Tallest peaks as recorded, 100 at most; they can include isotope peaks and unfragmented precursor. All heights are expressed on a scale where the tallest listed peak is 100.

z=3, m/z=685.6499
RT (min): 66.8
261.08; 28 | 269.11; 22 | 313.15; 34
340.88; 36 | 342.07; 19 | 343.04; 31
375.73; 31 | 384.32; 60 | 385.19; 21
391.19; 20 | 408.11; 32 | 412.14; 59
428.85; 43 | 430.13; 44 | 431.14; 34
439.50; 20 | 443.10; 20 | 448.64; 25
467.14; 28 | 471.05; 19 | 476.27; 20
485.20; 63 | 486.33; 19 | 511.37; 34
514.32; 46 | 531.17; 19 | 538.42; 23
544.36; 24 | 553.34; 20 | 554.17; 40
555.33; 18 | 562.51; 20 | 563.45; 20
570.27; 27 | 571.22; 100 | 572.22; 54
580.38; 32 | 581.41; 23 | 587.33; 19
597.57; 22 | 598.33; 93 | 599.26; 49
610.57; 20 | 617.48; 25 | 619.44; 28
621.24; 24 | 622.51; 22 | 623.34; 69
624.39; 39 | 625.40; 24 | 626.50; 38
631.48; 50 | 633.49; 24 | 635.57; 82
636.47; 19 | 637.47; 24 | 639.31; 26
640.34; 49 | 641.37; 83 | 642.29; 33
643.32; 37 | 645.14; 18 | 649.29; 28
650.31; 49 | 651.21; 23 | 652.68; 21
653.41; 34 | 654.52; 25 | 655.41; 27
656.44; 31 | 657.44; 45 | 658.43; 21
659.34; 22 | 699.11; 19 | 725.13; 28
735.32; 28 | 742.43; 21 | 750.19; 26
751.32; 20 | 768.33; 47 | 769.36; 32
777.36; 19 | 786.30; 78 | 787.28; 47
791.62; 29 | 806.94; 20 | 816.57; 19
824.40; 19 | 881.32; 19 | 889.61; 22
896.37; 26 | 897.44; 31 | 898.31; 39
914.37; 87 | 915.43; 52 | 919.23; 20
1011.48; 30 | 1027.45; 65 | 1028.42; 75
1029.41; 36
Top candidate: (+26)-ELTDISTQLNQSQYM(ox)NQ
Confidence in the match: fair
Observed mass: 2053.928 Da
Annotation: 261.08 y2; 269.11 b2; 408.11 y3; 485.20 b4; 486.33 b4 isotope; 514.32 b9++; 570.27 a5; 571.22 y4; 598.33 b5; 599.26 b5 isotope; 635.57 b11++; 786.30 y6; 787.28 y6 isotope; 824.40 b14++; 914.37 y7; 915.43 y7 isotope; 1027.45 b9; 1028.42 y8; 1029.41 y8 isotope

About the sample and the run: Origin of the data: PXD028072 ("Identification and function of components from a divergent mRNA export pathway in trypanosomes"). Species sampled: Trypanosoma cruzi Dm28c. Recorded for this sample: strain: Dm28c; treatment: pull-down bait TcSub2. Proteins were proteolysed with trypsin. The mass spectrometer was LTQ Orbitrap XL ETD. Fragment m/z values are accurate only to about 0.5.